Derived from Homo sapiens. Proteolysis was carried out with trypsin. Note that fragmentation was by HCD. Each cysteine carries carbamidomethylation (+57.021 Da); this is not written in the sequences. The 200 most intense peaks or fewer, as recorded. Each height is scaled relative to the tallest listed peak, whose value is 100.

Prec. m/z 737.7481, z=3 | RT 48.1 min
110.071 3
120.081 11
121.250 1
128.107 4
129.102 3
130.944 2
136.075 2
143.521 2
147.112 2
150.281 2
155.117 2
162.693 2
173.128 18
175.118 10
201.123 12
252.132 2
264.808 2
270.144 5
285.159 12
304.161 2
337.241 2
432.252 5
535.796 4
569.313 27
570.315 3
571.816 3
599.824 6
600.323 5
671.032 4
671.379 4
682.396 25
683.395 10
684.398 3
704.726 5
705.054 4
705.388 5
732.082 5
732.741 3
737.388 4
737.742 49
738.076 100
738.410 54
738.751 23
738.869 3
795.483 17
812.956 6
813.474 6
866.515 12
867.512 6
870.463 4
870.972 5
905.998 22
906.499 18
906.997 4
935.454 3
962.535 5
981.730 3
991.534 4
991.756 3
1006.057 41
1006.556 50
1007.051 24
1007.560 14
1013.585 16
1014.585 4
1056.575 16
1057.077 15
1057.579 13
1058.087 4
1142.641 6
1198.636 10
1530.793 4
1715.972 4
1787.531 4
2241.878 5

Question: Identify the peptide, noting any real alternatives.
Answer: VTSIADRLNVEFALIHKER - 99%

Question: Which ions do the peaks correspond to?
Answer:
- y1+, 175.118
- y2+, 304.161
- y3+, 432.252
- y4+, 569.313
- y4++, 285.159
- y5+, 682.396
- y6+, 795.483
- y7+, 866.515
- y8+, 1013.585
- y9+, 1142.641
- y9++, 571.816
- y13++, 812.956
- y15++, 905.998
- y16++, 962.535
- y17++, 1006.057
- y18++, 1056.575
- y18+++, 704.726
- b2+, 201.123
- b11+, 1198.636
- b11++, 599.824
- b3-H2O+, 270.144
- a2+, 173.128
- parent+++, 737.742
- H immonium, 110.071
- F immonium, 120.081
- y4+ 13C, 570.315
- b11++ 13C, 600.323
- y5+ 13C, 683.395
- y5+ 13C2, 684.398
- y18+++ 13C, 705.054
- y18+++ 13C2, 705.388
- parent+++ 13C, 738.076
- parent+++ 13C2, 738.410
- parent+++ 13C3, 738.751
- y7+ 13C, 867.512
- y15++ 13C, 906.499
- y15++ 13C2, 906.997
- y17++ 13C, 1006.556
- y17++ 13C2, 1007.051
- y17++ 13C3, 1007.560
- y8+ 13C, 1014.585
- y18++ 13C, 1057.077
- y18++ 13C2, 1057.579
- y18++ 13C3, 1058.087